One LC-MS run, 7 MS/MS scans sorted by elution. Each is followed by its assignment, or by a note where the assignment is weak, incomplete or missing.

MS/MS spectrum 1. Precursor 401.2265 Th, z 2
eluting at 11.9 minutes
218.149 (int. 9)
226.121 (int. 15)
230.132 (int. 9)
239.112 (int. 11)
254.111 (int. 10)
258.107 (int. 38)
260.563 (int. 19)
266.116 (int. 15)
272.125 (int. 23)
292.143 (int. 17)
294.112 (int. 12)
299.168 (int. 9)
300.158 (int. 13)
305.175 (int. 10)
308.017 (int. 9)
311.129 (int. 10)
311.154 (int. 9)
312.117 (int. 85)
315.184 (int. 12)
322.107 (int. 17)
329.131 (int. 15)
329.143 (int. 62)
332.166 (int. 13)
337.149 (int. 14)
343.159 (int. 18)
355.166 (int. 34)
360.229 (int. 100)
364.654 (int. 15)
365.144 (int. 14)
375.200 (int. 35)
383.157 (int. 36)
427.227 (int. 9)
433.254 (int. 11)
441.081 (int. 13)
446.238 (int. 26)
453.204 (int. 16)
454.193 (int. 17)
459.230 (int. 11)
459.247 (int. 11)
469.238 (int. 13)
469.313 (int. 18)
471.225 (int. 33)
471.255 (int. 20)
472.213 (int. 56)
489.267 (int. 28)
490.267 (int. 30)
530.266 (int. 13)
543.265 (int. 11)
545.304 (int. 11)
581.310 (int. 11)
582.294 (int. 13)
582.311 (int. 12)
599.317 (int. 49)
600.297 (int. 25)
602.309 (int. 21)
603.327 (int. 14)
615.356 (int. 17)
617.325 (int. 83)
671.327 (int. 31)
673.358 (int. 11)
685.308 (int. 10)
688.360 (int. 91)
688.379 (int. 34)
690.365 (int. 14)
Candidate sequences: {"LAQEAAAK": 0.90}
Calculated monoisotopic mass: 800.4392 Da; Precursor mass error: -1.0 ppm; Backbone bonds with an ion: 5 of 7; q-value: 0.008; Precursor neutral mass: 800.438 Da
Annotated peaks:
218.149 (int. 9) <y2>
226.121 (int. 15) <?>
230.132 (int. 9) <?>
239.112 (int. 11) <?>
254.111 (int. 10) <?>
258.107 (int. 38) <?>
260.563 (int. 19) <?>
266.116 (int. 15) <?>
272.125 (int. 23) <int EAA>
292.143 (int. 17) <?>
294.112 (int. 12) <?>
299.168 (int. 9) <?>
300.158 (int. 13) <y6-H2O++>
305.175 (int. 10) <?>
308.017 (int. 9) <?>
311.129 (int. 10) <?>
311.154 (int. 9) <?>
312.117 (int. 85) <?>
315.184 (int. 12) <?>
322.107 (int. 17) <?>
329.131 (int. 15) <?>
329.143 (int. 62) <int AQE>
332.166 (int. 13) <?>
337.149 (int. 14) <?>
343.159 (int. 18) <int EAAA>
355.166 (int. 34) <?>
360.229 (int. 100) <y4>
364.654 (int. 15) <?>
365.144 (int. 14) <?>
375.200 (int. 35) <?>
383.157 (int. 36) <?>
427.227 (int. 9) <?>
433.254 (int. 11) <?>
441.081 (int. 13) <?>
446.238 (int. 26) <?>
453.204 (int. 16) <?>
454.193 (int. 17) <?>
459.230 (int. 11) <?>
459.247 (int. 11) <?>
469.238 (int. 13) <?>
469.313 (int. 18) <?>
471.225 (int. 33) <?>
471.255 (int. 20) <y5-H2O>
472.213 (int. 56) <?>
489.267 (int. 28) <y5>
490.267 (int. 30) <?>
530.266 (int. 13) <?>
543.265 (int. 11) <?>
545.304 (int. 11) <?>
581.310 (int. 11) <?>
582.294 (int. 13) <?>
582.311 (int. 12) <?>
599.317 (int. 49) <y6-H2O>
600.297 (int. 25) <y6-NH3>
602.309 (int. 21) <?>
603.327 (int. 14) <?>
615.356 (int. 17) <?>
617.325 (int. 83) <y6>
671.327 (int. 31) <y7-NH3>
673.358 (int. 11) <?>
685.308 (int. 10) <?>
688.360 (int. 91) <y7>
688.379 (int. 34) <?>
690.365 (int. 14) <?>

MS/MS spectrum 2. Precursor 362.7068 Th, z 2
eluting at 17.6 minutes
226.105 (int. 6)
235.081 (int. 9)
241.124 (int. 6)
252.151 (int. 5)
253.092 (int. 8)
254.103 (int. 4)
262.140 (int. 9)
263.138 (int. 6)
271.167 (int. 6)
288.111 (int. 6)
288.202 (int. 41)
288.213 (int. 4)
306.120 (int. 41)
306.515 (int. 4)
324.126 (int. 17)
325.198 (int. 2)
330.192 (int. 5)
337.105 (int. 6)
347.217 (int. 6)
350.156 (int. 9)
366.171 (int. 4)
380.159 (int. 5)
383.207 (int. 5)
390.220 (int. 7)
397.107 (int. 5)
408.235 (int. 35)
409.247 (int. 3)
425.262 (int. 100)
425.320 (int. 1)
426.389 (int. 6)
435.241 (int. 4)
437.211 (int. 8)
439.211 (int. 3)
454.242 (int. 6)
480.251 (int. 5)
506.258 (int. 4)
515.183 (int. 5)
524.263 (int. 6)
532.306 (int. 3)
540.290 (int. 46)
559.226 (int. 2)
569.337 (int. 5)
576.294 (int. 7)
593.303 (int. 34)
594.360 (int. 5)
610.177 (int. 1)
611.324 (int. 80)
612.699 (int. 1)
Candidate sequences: unassigned
Precursor neutral mass: 723.399 Da

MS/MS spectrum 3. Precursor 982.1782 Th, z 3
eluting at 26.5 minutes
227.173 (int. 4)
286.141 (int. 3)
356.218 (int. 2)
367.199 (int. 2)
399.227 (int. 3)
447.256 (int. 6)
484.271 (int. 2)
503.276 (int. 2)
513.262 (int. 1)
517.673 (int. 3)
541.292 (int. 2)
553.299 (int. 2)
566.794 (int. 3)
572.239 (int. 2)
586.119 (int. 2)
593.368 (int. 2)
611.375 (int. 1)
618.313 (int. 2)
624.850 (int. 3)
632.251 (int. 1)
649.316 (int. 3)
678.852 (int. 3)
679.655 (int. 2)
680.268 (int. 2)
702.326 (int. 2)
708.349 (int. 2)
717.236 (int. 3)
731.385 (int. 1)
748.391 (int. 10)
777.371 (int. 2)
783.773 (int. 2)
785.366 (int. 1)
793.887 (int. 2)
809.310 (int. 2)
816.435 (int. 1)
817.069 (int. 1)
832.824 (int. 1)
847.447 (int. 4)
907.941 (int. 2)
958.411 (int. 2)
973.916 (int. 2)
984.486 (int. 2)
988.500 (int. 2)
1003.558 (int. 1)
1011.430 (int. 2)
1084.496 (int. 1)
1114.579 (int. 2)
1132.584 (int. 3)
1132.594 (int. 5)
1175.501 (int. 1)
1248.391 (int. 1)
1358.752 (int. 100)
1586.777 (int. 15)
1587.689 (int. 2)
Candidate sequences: no confident match
Precursor neutral mass: 2943.513 Da

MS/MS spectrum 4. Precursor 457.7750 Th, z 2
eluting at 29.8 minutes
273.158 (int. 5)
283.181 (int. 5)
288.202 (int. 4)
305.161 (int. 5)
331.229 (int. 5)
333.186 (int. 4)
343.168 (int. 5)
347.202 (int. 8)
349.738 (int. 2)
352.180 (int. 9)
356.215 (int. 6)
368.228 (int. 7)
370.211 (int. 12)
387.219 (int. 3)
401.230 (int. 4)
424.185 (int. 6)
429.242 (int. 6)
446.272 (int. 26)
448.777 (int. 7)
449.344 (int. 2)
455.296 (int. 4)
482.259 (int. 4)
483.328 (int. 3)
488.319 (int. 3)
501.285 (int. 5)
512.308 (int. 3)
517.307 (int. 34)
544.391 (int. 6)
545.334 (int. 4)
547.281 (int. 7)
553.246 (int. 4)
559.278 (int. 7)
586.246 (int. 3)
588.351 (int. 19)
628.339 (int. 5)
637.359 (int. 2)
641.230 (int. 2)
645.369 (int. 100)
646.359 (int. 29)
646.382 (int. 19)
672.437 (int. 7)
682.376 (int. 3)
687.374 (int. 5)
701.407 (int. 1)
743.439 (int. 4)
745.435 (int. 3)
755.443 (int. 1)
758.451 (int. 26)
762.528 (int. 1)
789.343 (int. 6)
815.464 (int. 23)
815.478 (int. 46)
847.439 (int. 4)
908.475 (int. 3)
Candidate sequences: unidentified
Precursor neutral mass: 913.535 Da

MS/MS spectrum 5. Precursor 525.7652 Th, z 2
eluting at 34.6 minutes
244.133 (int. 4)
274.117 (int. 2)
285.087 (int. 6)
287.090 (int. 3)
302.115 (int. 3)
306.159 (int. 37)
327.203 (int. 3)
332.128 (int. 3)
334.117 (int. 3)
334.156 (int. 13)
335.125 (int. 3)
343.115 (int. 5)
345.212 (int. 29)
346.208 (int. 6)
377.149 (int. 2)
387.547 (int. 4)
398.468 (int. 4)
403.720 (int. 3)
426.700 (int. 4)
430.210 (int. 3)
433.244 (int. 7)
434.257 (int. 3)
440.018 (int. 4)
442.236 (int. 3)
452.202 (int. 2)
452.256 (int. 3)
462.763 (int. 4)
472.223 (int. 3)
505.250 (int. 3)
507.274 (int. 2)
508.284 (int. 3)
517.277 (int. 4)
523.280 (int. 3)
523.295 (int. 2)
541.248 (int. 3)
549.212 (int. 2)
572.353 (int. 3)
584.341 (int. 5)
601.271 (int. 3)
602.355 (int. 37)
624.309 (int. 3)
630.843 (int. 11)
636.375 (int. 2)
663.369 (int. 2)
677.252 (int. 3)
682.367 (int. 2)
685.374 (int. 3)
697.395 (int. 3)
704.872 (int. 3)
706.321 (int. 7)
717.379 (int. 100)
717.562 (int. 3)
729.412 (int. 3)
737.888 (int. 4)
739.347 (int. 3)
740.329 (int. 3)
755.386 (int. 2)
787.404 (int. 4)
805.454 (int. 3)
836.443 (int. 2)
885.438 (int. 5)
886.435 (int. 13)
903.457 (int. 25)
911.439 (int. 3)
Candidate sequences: not identified
Precursor neutral mass: 1049.516 Da

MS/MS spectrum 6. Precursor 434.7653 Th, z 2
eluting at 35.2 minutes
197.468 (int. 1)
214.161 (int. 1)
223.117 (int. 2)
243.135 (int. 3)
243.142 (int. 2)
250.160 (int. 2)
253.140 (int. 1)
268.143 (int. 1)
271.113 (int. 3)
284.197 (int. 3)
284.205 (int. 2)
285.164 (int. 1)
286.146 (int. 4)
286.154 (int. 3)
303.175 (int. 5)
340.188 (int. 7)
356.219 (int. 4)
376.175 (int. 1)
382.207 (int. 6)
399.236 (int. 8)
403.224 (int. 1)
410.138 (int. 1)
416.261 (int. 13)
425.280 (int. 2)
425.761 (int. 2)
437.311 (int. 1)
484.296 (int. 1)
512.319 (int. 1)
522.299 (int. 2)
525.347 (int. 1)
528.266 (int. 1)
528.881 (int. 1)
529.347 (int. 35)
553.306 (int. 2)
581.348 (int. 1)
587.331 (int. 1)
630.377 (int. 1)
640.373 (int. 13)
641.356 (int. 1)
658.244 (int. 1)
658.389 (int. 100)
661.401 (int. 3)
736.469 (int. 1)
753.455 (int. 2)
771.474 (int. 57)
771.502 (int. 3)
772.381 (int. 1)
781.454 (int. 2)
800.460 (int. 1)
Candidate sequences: unknown
Precursor neutral mass: 867.516 Da

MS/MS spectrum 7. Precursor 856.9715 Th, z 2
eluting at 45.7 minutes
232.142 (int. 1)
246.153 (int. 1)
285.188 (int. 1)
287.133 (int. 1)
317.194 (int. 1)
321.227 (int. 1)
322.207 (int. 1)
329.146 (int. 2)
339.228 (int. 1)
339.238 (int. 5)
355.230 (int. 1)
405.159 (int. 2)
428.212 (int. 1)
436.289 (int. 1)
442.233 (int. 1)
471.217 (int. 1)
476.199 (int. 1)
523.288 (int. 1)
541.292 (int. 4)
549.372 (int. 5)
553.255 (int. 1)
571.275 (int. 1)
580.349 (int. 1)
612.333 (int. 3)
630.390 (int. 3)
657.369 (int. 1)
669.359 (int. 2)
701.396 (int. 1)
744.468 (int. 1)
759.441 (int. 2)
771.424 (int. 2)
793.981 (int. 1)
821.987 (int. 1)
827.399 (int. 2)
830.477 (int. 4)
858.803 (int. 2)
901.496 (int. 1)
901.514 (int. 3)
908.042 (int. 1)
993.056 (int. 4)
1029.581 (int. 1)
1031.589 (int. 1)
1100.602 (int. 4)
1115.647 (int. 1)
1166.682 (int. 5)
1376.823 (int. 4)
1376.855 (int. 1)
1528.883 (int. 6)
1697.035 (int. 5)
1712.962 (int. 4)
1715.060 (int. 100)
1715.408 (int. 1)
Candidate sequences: unidentified
Precursor neutral mass: 1711.928 Da
Part of the spectrum fits: AAAVDLAAQAAETVLAAR [z=2] - y3 (317.194); b5 (428.212); b7 (612.333); y6 (630.390); y7 (759.441); y8 (830.477); y9 (901.514); y11 (1100.602)

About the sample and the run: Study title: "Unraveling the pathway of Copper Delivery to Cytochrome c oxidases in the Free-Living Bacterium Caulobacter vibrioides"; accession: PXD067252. The sample under study is from Caulobacter vibrioides NA1000. Sample conditions: strain: NA1000; material: whole cells. Enzymatic digestion was performed using trypsin. Measured on timsTOF Pro.